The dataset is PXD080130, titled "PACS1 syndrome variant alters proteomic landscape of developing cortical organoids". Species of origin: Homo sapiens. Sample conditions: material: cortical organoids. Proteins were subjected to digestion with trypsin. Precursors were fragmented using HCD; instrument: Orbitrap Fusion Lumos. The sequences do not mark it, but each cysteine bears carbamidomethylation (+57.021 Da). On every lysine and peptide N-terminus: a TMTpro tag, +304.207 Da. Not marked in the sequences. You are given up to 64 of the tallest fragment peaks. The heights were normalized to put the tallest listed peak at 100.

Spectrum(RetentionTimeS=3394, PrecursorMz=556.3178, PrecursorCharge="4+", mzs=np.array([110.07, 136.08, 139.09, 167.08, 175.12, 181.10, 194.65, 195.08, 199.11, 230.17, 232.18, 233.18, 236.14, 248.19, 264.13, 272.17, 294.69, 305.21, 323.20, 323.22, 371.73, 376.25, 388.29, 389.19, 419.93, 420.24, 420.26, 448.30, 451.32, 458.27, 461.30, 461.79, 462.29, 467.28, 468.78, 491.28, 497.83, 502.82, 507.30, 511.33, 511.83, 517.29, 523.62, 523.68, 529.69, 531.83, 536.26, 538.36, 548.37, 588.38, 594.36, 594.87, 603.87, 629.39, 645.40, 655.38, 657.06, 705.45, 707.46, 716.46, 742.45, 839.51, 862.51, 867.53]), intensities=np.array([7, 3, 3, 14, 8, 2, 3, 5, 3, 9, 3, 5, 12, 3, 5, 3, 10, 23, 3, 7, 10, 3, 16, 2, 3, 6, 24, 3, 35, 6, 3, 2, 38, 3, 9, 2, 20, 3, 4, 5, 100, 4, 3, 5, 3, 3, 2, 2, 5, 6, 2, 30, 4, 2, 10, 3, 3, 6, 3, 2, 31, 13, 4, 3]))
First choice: DAKVPS(ph)PPPGHK (firm)
Modified residues: phosphorylation on S6; Elemental formula: C79[13C]21H164N19[15N]6O28P; Error: -0.9 ppm; Bond coverage: 10 of 11; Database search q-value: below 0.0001; Source protein: DNA topoisomerase 1 (TOP1, P11387); Organism: Homo sapiens; Observed mass: 2221.242 Da
Peak annotations: H immonium at 110.07 | y(2)²⁺ at 294.69 | cleaved tag at 305.21 | y(3)²⁺ at 323.20 | y(4)²⁺ at 371.73 | internal PPGH at 389.19 | b(1) at 420.24 | y(5)²⁺ at 420.26 | y(1) at 451.32 | b(3)²⁺ at 462.29 | y(6)²⁺ at 468.78 | b(2) at 491.28 | b(4)-H2O²⁺ at 502.82 | b(4)²⁺ at 511.83 | precursor-H3PO4⁴⁺ at 531.83 | y(2) at 588.38 | b(6)-H3PO4²⁺ at 594.87 | y(3) at 645.40 | y(4) at 742.45 | y(5) at 839.51